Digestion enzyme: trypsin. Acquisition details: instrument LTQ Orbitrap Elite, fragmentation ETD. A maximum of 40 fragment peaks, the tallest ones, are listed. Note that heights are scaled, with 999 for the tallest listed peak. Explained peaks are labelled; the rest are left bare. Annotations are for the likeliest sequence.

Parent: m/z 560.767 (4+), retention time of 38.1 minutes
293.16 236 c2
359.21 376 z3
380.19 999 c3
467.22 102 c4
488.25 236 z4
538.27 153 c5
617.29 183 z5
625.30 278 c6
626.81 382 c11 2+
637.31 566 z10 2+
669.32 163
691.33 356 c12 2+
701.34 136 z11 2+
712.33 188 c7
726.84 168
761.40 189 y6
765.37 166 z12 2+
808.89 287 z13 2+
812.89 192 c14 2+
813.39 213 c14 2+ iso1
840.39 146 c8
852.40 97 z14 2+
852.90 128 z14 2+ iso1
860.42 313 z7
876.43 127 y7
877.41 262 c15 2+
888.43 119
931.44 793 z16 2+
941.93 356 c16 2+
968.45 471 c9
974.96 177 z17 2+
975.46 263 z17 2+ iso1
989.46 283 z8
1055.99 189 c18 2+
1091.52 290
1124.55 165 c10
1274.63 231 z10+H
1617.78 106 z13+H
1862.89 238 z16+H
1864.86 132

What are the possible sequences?
* QFSSASSQQRQEDKEEDLK: very high, 99%

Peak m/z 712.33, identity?
m/z 712.33 is due to c7, that is, the first 7 residues (QFSSASS), charge 1+.

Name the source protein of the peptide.
Translation initiation factor eIF2B subunit gamma (Eif2b3, B1AUN2), residues 236 to 254.

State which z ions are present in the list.
z3, z4, z5, z7, z8, z10, z11, z12, z13, z14, z16 and z17.